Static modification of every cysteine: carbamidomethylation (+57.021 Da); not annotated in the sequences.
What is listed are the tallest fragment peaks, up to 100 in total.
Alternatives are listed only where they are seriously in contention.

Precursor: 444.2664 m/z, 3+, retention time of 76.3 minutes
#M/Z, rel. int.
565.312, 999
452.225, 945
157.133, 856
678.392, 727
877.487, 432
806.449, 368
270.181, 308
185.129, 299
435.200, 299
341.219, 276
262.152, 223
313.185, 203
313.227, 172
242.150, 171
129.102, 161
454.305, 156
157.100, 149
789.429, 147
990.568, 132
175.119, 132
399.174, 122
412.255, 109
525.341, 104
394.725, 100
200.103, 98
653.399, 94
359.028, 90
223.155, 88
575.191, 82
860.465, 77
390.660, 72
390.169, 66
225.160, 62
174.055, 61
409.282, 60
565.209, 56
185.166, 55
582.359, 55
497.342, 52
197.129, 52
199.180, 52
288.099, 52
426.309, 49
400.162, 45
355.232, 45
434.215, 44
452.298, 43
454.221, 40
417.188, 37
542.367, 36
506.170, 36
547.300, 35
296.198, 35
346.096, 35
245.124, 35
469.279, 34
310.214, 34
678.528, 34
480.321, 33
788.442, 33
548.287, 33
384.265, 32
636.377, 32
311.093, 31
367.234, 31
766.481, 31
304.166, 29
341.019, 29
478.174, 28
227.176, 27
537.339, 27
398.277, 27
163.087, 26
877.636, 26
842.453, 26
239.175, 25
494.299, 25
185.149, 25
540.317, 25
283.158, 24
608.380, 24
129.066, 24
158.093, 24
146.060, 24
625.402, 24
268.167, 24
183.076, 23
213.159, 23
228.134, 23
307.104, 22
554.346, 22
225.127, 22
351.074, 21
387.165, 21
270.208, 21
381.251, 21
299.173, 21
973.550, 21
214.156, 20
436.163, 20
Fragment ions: y1 175.12, y2 262.15, y3 452.23, y4 565.31, y4++ 283.16, y5 678.39, y6 806.45, y7 877.49, y8 990.57, b2 185.13, b3 242.15, b4 341.22, b5 454.31, b6 525.34, b7 653.40, b8 766.48, y1-NH3 158.09, y2-NH3 245.12, y3-H2O 434.22, y3-NH3 435.20, y4-H2O 547.30, y4-NH3 548.29, y6-H2O 788.44, y6-NH3 789.43, y6-H2O++ 394.73, y7-NH3 860.47, y8-NH3 973.55, b7-NH3 636.38, a2 157.13, a3 214.16, a5 426.31, a6 497.34, a7 625.40, internal-VL-CO 185.17, internal-LI-CO 199.18, internal-AQ 200.10, internal-VL 213.16, internal-LI 227.18, internal-LGV 270.18, internal-IW[Trp->Kynurenin] 304.17, internal-LAQ 313.19, internal-QLI 355.23, internal-VLAQ 412.26
Matches:
1. ALGVLAQLIW[Trp->Kynurenin]SR	0.90
Modified residues: oxidation to kynurenine on W10 | Monoisotopic mass: 1329.7769 Da | Mass error: +0.4 ppm | Protein: Citrate synthase, mitochondrial (Cs, Q9CZU6) | Residues: 429-440 | Species: Mus musculus | Observed mass: 1329.777 Da

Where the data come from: Sample organism: Mus musculus. Recorded for this sample: material: tibialis anterior muscle (pooled); extract: diGly (K-ε-GG) ubiquitin remnant peptide enrichment. Cleaved with trypsin. How were the spectra acquired? On Orbitrap Fusion Lumos, using HCD.